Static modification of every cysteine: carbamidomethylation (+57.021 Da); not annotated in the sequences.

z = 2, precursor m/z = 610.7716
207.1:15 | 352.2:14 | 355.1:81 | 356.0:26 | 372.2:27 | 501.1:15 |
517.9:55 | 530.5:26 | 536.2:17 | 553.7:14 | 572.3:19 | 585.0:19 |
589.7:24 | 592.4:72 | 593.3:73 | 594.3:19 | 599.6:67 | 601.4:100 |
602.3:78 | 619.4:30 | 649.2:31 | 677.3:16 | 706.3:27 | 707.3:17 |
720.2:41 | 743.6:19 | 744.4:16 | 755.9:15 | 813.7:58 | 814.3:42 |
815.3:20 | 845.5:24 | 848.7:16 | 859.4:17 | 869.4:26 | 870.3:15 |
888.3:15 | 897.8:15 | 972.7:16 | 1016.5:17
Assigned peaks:
  601.4 prec-H2O++
  355.1 b3-H2O
  517.9 y8++
  720.2 y6
  649.2 y5
  356.0 b3-H2O iso1
  845.5 b7
  572.3 b5
  1016.5 y8-H2O
  501.1 b4
Ranking:
- ADWQACLDNK (99%)
Mods: only the fixed ones | Molecular formula: C51H77N15O18S | Bonds covered: 4 of 9 | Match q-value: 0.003 | Protein match: Aconitate hydratase (KP509_10G044400, A0A8T2TYH3) | Protein positions: 478-487 | Protein's organism: Ceratopteris richardii | Neutral mass: 1219.529 Da | Residues whose order the peaks leave open: A1-D2, W3-Q4, C6-L7, D8-K10

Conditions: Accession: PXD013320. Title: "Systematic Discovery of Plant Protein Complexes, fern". Organism of origin: Ceratopteris richardii. Recorded for this sample: run type: fraction series; material: frond extract; extract: native extract, size exclusion chromatography. Protein digestion was performed with trypsin. Data were collected on Orbitrap Fusion. Fragment masses are of low resolution, good to about 0.5 m/z.